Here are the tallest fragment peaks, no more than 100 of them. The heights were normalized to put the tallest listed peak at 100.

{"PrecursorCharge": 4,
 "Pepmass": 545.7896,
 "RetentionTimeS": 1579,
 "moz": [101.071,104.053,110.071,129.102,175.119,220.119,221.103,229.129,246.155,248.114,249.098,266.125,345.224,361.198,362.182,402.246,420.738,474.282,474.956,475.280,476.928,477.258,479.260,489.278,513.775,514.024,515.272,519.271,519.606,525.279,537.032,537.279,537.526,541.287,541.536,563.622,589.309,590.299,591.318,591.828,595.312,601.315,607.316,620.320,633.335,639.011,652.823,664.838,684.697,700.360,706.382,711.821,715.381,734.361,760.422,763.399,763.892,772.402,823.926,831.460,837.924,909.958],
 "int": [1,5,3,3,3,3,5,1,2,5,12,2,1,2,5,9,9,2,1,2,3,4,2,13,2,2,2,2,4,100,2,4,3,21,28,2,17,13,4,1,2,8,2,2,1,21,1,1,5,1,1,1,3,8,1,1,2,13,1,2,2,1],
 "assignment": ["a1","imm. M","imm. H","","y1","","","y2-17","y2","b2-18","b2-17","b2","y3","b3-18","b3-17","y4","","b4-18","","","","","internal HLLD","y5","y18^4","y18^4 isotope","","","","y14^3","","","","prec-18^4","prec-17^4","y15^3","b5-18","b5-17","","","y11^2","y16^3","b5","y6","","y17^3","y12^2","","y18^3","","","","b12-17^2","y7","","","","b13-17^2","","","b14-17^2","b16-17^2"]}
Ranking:
1. QHLLDLRDRALDNMSGVAR 99%
Modified residues: none | Chemical formula: C90H154N32O29S | Calculated mass: 2179.1280 Da | Explained intensity: 83% | Bond coverage: 14 of 18 | Source protein: Transcriptional regulator, TraR/DksA family (Amuc_0096, B2ULP7) | Location: 64-82 | Taxon: Akkermansia muciniphila | Neutral mass: 2179.129 Da

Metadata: The analysed material came from Akkermansia muciniphila ATCC BAA-835. Sample details: strain: MucT (ATCC BAA-835); material: cells; medium: basal medium; treatment: vehicle control; time: 21 h. Protease for the digest: trypsin. MS instrument: Orbitrap Exploris 480 | fragmentation: HCD.